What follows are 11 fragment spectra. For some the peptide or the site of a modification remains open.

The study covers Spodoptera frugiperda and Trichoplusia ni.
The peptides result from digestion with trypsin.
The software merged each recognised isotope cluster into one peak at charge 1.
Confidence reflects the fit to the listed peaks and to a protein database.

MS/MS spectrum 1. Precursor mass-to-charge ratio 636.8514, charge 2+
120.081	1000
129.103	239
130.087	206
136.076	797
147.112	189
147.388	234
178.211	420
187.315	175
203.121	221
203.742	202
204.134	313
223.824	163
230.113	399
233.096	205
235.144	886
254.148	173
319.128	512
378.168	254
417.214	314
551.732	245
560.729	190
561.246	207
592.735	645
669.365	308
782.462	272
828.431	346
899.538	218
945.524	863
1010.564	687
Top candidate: YVDIIHSNALK, confident, 99%
Theoretical neutral mass: 1271.6874 Da
Explained intensity: 38%
Cleavages seen: 6 of 10
Source protein: Pancreatic lipase-related protein 2 (LOC113502490, A0A7E5WGP4)
Taxon: Trichoplusia ni
Ion assignments: 235.144 = a2, 136.076 = Imm-Y, 1010.564 = y9, 828.431 = b7, 669.365 = y6, 782.462 = y7, 378.168 = b3, 129.103 = y1-H2O, 130.087 = y1-NH3, 147.112 = y1

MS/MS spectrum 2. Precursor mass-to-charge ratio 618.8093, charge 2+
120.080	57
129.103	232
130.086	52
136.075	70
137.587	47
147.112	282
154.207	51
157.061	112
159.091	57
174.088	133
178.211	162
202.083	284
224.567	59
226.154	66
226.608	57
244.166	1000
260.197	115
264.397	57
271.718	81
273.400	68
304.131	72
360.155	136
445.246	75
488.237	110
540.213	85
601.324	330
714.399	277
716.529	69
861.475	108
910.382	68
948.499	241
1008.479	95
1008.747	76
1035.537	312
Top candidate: NSSSFLIEDPK, confident, 99%
Theoretical neutral mass: 1235.6034 Da
Explained intensity: 68%
Cleavages seen: 8 of 10
Source protein: aldehyde dehydrogenase (NAD(+)) (LOC113491734, A0A7E5V8R9)
Taxon: Trichoplusia ni
Ion assignments: 244.166 = y2, 601.324 = y5, 1035.537 = y9, 202.083 = b2, 147.112 = y1, 714.399 = y6, 948.499 = y8, 129.103 = y1-H2O, 174.088 = a2, 488.237 = y4, 861.475 = y7, 226.154 = y2-H2O, 120.080 = Imm-F, 130.086 = y1-NH3

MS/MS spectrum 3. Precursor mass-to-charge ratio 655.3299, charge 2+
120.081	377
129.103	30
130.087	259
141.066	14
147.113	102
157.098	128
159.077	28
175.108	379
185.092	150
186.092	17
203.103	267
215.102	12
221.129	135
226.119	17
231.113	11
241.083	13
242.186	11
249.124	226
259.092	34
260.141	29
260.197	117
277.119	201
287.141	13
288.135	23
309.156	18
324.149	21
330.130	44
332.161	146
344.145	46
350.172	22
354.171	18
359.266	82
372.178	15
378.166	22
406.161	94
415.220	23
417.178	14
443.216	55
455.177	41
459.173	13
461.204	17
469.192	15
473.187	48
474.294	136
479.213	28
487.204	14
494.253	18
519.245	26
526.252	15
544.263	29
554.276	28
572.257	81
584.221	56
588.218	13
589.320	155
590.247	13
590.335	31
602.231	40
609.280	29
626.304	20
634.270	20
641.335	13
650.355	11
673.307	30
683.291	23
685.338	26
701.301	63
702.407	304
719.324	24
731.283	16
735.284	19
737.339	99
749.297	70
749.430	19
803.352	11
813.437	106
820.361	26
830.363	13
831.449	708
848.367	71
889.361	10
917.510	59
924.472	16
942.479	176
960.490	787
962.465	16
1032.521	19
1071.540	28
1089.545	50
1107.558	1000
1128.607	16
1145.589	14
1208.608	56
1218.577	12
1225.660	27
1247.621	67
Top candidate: TTFEELDDVIK, confident, 99%
Theoretical neutral mass: 1308.6449 Da
Explained intensity: 80%
Cleavages seen: 10 of 10
Source protein: Protein seele isoform X1 (LOC113504346, A0A7E5WQI5)
Taxon: Trichoplusia ni
Ion assignments: 1107.558 = y9, 960.490 = y8, 831.449 = y7, 175.108 = a2, 120.081 = Imm-F, 702.407 = y6, 203.103 = b2, 130.087 = y1-NH3, 249.124 = int TF, 277.119 = int FE, 942.479 = y8-H2O, 589.320 = y5, 185.092 = b2-H2O, 332.161 = b3-H2O, 474.294 = y4, 221.129 = int TF-CO, 260.197 = y2, 813.437 = y7-H2O, 147.113 = y1, 406.161 = int FEE, 359.266 = y3, 1208.608 = y10, 443.216 = int LDDV, 1089.545 = y9-H2O, 473.187 = int ELDD, 344.145 = int LDD, 330.130 = int DDV, 259.092 = int EE, 129.103 = y1-H2O, 479.213 = b4, 519.245 = int FEEL, 378.166 = int TFE, 350.172 = b3, 461.204 = b4-H2O, 372.178 = int EEL, 487.204 = int EELD, 241.083 = int EE-H2O, 590.247 = b5-H2O, 215.102 = int DV, 231.113 = int TF-H2O, 242.186 = y2-H2O

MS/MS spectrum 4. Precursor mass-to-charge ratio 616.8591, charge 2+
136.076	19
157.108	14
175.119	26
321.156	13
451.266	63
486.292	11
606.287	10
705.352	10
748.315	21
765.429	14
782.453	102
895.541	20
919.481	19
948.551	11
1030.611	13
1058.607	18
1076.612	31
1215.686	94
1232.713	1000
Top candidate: RQIIVGDLYR, confident, 99%
Theoretical neutral mass: 1231.7037 Da
Explained intensity: 90%
Cleavages seen: 5 of 9
Source protein: Protein bcn92 (LOC113500073, A0A7E5W7E9)
Taxon: Trichoplusia ni
Ion assignments: 1232.713 = precursor, 782.453 = b7, 451.266 = y3, 1076.612 = y9, 175.119 = y1, 895.541 = b8, 136.076 = Imm-Y, 1058.607 = b9, 157.108 = y1-H2O, 765.429 = b7-NH3, 1030.611 = a9, 321.156 = y2-NH3, 948.551 = y8, 606.287 = y5-NH3, 705.352 = y6-NH3

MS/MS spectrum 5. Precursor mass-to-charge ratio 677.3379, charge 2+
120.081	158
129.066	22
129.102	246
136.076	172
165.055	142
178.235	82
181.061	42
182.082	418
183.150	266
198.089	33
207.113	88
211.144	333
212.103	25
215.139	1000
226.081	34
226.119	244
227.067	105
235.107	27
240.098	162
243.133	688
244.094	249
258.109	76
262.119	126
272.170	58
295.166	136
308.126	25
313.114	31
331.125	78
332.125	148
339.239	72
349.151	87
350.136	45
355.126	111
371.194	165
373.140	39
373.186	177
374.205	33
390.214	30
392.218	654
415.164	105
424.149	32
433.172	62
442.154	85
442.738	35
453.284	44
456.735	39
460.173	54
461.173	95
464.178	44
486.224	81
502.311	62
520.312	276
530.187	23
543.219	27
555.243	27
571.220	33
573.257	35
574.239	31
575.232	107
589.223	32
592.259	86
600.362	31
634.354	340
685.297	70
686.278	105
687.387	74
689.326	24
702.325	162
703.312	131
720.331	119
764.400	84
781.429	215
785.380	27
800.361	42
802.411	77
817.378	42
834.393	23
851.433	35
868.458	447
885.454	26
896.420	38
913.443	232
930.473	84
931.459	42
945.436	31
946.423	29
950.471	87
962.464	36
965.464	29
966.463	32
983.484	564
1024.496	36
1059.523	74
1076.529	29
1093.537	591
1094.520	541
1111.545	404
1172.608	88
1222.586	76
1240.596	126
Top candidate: LEQDSFNKPLY, confident, 99%
Theoretical neutral mass: 1352.6612 Da
Explained intensity: 72%
Cleavages seen: 10 of 10
Source protein: NADH dehydrogenase [ubiquinone] 1 alpha subcomplex assembly factor 3 (LOC113507461, A0A7E5X117)
Taxon: Trichoplusia ni
Ion assignments: 215.139 = a2, 243.133 = b2, 392.218 = y3, 1093.537 = y9-H2O, 983.484 = y8, 1094.520 = y9-NH3, 868.458 = y7, 182.082 = y1, 1111.545 = y9, 634.354 = y5, 211.144 = int PL, 520.312 = y4, 183.150 = int PL-CO, 244.094 = int QD, 781.429 = y6, 136.076 = Imm-Y, 371.194 = b3, 240.098 = int EQ-H2O, 120.081 = Imm-F, 332.125 = int DSF-H2O, 295.166 = y2, 1240.596 = y10, 262.119 = int FN, 720.331 = b6, 207.113 = int SF-CO, 1172.608 = b10, 349.151 = int SFN, 764.400 = y6-NH3, 486.224 = b4, 331.125 = int QDS, 258.109 = int EQ, 1222.586 = y10-H2O, 1059.523 = b9, 339.239 = int KPL, 350.136 = int DSF, 453.284 = int NKPL, 464.178 = int DSFN, 962.464 = b8, 573.257 = b5, 851.433 = y7-NH3, 966.463 = y8-NH3, 313.114 = int QDS-H2O, 945.436 = b8-NH3, 390.214 = int FNK, 965.464 = y8-H2O, 555.243 = b5-H2O, 235.107 = int SF

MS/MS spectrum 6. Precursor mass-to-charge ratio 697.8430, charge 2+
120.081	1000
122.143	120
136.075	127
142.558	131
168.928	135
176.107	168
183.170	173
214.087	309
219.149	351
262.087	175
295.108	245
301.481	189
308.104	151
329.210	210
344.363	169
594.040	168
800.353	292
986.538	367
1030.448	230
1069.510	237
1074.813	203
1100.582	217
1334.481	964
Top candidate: FM(ox)NPELSYLHK, tentative, 60%
Ion assignments: 120.081 = Imm-F, 986.538 = y8, 295.108 = b2, 1100.582 = y9, 136.075 = Imm-Y

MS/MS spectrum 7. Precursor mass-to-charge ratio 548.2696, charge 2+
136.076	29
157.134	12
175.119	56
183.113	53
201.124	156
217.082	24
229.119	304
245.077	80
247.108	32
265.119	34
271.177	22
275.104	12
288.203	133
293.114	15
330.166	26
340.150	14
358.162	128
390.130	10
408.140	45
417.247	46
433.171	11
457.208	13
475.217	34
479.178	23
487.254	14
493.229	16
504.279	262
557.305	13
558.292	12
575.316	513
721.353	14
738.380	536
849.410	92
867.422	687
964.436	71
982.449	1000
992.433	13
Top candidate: IDEYASELR, confident, 99%
Theoretical neutral mass: 1094.5244 Da
Explained intensity: 96%
Cleavages seen: 8 of 8
Source protein: DnaJ homolog subfamily C member 3 (LOC113493013, A0A7E5VE52)
Taxon: Trichoplusia ni
Ion assignments: 982.449 = y8, 867.422 = y7, 738.380 = y6, 575.316 = y5, 229.119 = b2, 504.279 = y4, 201.124 = a2, 288.203 = y2, 358.162 = b3, 849.410 = y7-H2O, 245.077 = int DE, 964.436 = y8-H2O, 175.119 = y1, 417.247 = y3, 408.140 = int DEY, 265.119 = int EY-CO, 136.076 = Imm-Y, 330.166 = a3, 217.082 = int SE, 479.178 = int DEYA, 271.177 = y2-NH3, 293.114 = int EY, 340.150 = b3-H2O, 721.353 = y6-NH3, 487.254 = y4-NH3, 557.305 = y5-H2O, 558.292 = y5-NH3, 275.104 = int EY-H2O, 390.130 = int DEY-H2O

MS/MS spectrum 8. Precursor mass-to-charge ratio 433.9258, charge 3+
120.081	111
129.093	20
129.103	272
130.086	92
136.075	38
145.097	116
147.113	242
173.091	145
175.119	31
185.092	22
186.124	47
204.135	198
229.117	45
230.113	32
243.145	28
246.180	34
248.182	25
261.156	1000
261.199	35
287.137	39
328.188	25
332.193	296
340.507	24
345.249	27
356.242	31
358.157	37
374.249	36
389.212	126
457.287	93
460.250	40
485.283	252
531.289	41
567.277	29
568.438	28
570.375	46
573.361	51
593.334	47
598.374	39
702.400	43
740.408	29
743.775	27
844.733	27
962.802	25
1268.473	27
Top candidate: RLSQLEVEVVK, confident, 99%
Theoretical neutral mass: 1298.7558 Da
Explained intensity: 31%
Cleavages seen: 6 of 10
Source protein: non-specific serine/threonine protein kinase (LOC113498229, A0A7E5W023)
Taxon: Trichoplusia ni
Ion assignments: 129.103 = y1-H2O, 485.283 = b4, 147.113 = y1, 457.287 = a4, 130.086 = y1-NH3, 573.361 = y5, 570.375 = a5, 702.400 = y6, 598.374 = b5, 246.180 = y2, 243.145 = b4 2+, 345.249 = y3, 328.188 = int VEV

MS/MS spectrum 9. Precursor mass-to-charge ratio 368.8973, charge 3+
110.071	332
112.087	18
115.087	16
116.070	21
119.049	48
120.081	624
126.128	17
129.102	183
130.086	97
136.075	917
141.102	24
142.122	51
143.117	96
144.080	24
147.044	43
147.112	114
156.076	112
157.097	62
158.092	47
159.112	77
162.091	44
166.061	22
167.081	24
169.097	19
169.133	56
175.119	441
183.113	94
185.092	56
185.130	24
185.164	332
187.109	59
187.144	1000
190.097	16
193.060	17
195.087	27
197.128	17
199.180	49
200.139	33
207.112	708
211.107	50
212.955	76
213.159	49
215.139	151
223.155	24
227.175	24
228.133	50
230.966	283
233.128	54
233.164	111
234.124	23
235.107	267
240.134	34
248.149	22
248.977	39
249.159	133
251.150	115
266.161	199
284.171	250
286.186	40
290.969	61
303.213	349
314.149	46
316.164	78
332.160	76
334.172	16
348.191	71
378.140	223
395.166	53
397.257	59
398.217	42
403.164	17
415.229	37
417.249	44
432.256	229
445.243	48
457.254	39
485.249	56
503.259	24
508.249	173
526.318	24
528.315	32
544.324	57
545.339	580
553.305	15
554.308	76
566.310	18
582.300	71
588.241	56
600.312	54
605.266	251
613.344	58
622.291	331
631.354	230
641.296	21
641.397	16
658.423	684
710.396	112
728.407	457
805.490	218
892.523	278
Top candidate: IVSFLLEKR, confident, 99%
Theoretical neutral mass: 1103.6703 Da
Explained intensity: 30%
Cleavages seen: 7 of 8
Source protein: NIF3-like protein 1 (LOC118266746, A0A9R0E5K9)
Taxon: Spodoptera frugiperda
Ion assignments: 658.423 = y5, 120.081 = Imm-F, 545.339 = y4, 175.119 = y1, 303.213 = y2, 185.164 = a2, 892.523 = y7, 432.256 = y3, 805.490 = y6, 348.191 = int SFL, 213.159 = b2, 158.092 = y1-NH3, 286.186 = y2-NH3, 415.229 = y3-NH3, 528.315 = y4-NH3, 112.087 = Imm-R-NH3, 641.397 = y5-NH3

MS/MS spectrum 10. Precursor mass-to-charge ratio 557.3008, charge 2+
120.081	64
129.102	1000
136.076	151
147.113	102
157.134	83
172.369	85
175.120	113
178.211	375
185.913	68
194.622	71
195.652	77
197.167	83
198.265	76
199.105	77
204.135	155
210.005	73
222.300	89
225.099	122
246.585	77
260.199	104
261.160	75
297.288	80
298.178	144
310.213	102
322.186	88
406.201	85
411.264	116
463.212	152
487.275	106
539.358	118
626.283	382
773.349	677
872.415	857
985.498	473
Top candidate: KLVFYGSDGK, confident, 99%
Theoretical neutral mass: 1112.5866 Da
Explained intensity: 63%
Cleavages seen: 8 of 9
Ion assignments: 129.102 = y1-H2O, 872.415 = y8, 773.349 = y7, 985.498 = y9, 626.283 = y6, 204.135 = y2, 463.212 = y5, 136.076 = Imm-Y, 147.113 = y1, 406.201 = y4, 120.081 = Imm-F

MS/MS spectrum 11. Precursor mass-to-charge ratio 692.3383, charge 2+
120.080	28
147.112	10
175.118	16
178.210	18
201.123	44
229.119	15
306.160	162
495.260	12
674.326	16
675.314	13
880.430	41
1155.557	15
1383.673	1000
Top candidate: EVFQTFHNAYK, fairly confident, 90%
Theoretical neutral mass: 1382.6619 Da
Explained intensity: 84%
Cleavages seen: 4 of 10
Source protein: Uncharacterized protein LOC113501406 (LOC113501406, A0A7E5WC74)
Taxon: Trichoplusia ni
Ion assignments: 1383.673 = precursor, 201.123 = a2, 880.430 = y7, 120.080 = Imm-F, 229.119 = b2, 1155.557 = y9, 495.260 = y4, 147.112 = y1